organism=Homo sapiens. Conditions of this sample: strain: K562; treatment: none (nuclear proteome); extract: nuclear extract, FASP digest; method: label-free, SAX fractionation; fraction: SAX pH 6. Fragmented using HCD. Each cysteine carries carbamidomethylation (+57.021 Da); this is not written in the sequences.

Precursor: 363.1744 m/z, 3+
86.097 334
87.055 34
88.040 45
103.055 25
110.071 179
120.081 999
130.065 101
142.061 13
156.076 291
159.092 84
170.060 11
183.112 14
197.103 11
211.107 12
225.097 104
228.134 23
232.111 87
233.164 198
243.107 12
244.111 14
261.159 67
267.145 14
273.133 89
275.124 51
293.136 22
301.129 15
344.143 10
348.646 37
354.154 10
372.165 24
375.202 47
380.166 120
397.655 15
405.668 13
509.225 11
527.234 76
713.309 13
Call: FINWFSHH (almost certain, 99%)
Theoretical neutral mass: 1086.5035 Da
Precursor mass error: -2.0 ppm
Bonds covered: 6 of 7
Protein: Nuclear cap-binding protein subunit 1 (NCBP1, Q09161)
Residues: 413-420
Order not fixed by the main ion series: F1-I2
Annotation:
86.097 334 immonium L/I
87.055 34 immonium N
88.040 45 ?
103.055 25 ?
110.071 179 immonium H
120.081 999 immonium F
130.065 101 ?
142.061 13 ?
156.076 291 y1
159.092 84 immonium W
170.060 11 ?
183.112 14 ?
197.103 11 int. SH-28
211.107 12 ?
225.097 104 int. SH
228.134 23 int. IN
232.111 87 ?
233.164 198 a2
243.107 12 ?
244.111 14 ?
261.159 67 b2
267.145 14 ?
273.133 89 int. NW-28
275.124 51 y2-18
293.136 22 y2
301.129 15 int. NW
344.143 10 ?
348.646 37 ?
354.154 10 int. FSH-18
372.165 24 int. FSH
375.202 47 b3
380.166 120 y3
397.655 15 ?
405.668 13 y6-17(2+)
509.225 11 y4-18
527.234 76 y4
713.309 13 y5